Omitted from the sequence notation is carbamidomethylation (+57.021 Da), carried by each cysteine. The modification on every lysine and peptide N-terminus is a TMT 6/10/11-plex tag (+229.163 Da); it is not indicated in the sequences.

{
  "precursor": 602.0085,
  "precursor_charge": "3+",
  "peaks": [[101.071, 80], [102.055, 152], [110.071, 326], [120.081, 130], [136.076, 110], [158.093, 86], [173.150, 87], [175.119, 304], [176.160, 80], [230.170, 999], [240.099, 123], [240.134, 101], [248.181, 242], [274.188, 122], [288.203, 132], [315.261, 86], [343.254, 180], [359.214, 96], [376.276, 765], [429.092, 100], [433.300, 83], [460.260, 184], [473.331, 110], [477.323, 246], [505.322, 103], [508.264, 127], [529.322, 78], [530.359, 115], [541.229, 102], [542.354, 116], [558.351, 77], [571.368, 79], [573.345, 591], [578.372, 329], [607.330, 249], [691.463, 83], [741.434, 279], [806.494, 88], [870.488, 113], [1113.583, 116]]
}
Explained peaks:
376.276 y1
477.323 y2
578.372 y3
691.463 y4
359.214 b1
460.260 b2
573.345 b3
741.434 b5
870.488 b6
607.330 y9-H2O(2+)
541.229 int. PAEQD
101.071 imm(Q)
102.055 imm(E)
230.170 whole tag
Suggested sequence: ETLPAEQDLTTK (prob. 0.99)
Modified residues: only the fixed ones; Share of listed intensity explained: 56%; From protein: Proteasome subunit alpha type-1 (Psma1, P18420)

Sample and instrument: Origin (species): Rattus norvegicus. Sample details: strain: INS-1E; material: cell lysate; medium: Krebs-Ringer bicarbonate HEPES buffer; multiplexed conditions: high glucose 16.7 mM and low glucose 2.5 mM at 5, 30 and 60 min. Proteins were subjected to digestion with trypsin. Instrument | LTQ Orbitrap Elite.